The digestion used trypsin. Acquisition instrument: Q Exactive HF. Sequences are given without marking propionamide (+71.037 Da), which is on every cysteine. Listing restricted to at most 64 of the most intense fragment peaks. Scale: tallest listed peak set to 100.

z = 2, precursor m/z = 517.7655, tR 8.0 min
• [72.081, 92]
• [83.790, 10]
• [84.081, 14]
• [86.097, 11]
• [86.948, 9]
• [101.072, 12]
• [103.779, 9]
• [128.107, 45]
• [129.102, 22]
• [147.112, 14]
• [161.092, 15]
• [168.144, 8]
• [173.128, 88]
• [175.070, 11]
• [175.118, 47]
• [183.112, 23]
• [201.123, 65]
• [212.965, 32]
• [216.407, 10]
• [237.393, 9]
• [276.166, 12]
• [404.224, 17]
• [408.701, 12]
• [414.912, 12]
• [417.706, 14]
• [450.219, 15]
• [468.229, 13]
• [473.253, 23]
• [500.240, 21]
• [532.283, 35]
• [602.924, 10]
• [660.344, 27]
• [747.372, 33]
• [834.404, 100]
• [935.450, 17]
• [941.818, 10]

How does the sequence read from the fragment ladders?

The neutral mass is 1033.516 Da for the 2+ precursor at m/z 517.7655.

The y series is read from the C-terminus and starts from water plus a proton (19.018):
y1 175.118: +156.100 = R
y2 276.166: +101.048 = T
y3 404.224: +128.058 = Q
y4 532.283: +128.059 = Q
y5 660.344: +128.061 = Q
y6 747.372: +87.028 = S
y7 834.404: +87.032 = S
y8 935.450: +101.046 = T
From the final y ion to the full peptide (MH+): 99.07 = V

The peptide in the match is VTSSQQQTR, at 1033.515 Da by calculation.

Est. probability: 99%
What each peak is:
175.118 → y1
276.166 → y2
404.224 → y3
532.283 → y4
660.344 → y5
747.372 → y6
834.404 → y7
417.706 → y7^2+
935.450 → y8
468.229 → y8^2+
201.123 → b2
408.701 → y7-H2O^2+
183.112 → b2-H2O
173.128 → a2
175.070 → internal SS
72.081 → imm(V)
101.072 → imm(Q)